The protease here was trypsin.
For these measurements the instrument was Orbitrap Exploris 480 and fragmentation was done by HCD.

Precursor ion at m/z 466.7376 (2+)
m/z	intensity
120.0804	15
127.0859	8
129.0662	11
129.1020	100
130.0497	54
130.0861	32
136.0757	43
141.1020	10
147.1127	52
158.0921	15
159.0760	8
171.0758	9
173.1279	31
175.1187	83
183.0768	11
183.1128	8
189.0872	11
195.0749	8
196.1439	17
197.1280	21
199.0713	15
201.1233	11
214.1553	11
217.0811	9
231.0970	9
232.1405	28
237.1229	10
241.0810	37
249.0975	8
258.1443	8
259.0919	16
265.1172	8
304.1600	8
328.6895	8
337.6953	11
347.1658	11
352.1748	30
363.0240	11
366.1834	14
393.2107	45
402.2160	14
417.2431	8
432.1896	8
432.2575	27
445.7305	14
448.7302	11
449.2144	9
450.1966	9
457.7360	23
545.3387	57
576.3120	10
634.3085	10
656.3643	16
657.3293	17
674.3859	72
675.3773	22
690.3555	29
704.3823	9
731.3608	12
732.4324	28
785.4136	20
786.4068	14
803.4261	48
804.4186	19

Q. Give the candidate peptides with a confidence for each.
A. (ac)-SEEIREK (98%)

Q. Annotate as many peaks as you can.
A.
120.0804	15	n/a
127.0859	8	n/a
129.0662	11	n/a
129.1020	100	y1-18
130.0497	54	b1
130.0861	32	y1-17
136.0757	43	n/a
141.1020	10	n/a
147.1127	52	y1
158.0921	15	n/a
159.0760	8	n/a
171.0758	9	n/a
173.1279	31	n/a
175.1187	83	n/a
183.0768	11	n/a
183.1128	8	n/a
189.0872	11	n/a
195.0749	8	n/a
196.1439	17	n/a
197.1280	21	n/a
199.0713	15	n/a
201.1233	11	n/a
214.1553	11	n/a
217.0811	9	n/a
231.0970	9	a2
232.1405	28	n/a
237.1229	10	n/a
241.0810	37	b2-18
249.0975	8	n/a
258.1443	8	y2-18
259.0919	16	b2
265.1172	8	n/a
304.1600	8	n/a
328.6895	8	y5-18(2+)
337.6953	11	y5(2+)
347.1658	11	n/a
352.1748	30	n/a
363.0240	11	n/a
366.1834	14	n/a
393.2107	45	y6-18(2+)
402.2160	14	y6(2+)
417.2431	8	n/a
432.1896	8	n/a
432.2575	27	y3
445.7305	14	n/a
448.7302	11	n/a
449.2144	9	n/a
450.1966	9	n/a
457.7360	23	precursor-18(2+)
545.3387	57	y4
576.3120	10	n/a
634.3085	10	n/a
656.3643	16	n/a
657.3293	17	n/a
674.3859	72	y5
675.3773	22	n/a
690.3555	29	n/a
704.3823	9	n/a
731.3608	12	n/a
732.4324	28	n/a
785.4136	20	y6-18
786.4068	14	y6-17
803.4261	48	y6
804.4186	19	n/a

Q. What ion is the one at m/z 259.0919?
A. The ion b2 accounts for m/z 259.0919: the first 2 residues (SE), charge 1+.